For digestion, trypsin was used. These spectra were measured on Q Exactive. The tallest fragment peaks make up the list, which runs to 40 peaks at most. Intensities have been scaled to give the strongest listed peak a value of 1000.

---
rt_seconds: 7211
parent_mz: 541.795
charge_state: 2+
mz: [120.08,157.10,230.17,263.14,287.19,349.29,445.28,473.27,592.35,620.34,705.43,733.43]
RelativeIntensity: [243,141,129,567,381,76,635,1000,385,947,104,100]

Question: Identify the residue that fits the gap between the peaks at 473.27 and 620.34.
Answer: The interval measures 147.07 and matches phenylalanine (F), residue mass 147.07.

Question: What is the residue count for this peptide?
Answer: The peptide is 7 residues long.

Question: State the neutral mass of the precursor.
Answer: It is 1081.575 Da, since (m/z − 1.00728) × 2 gives that value.

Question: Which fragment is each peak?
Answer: 263.14 = y2 +PF, 287.19 = b1 +[+229.1629]-G, 473.27 = b2 +W, 620.34 = b3 +F, 733.43 = b4 +I, 445.28 = a2, 592.35 = a3, 705.43 = a4, 120.08 = Imm-F, 230.17 = whole tag

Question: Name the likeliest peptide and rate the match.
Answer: [+229.1629]-GWFISPF
Confidence: 98%
Runners-up: none in contention

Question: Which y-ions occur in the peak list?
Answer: y2.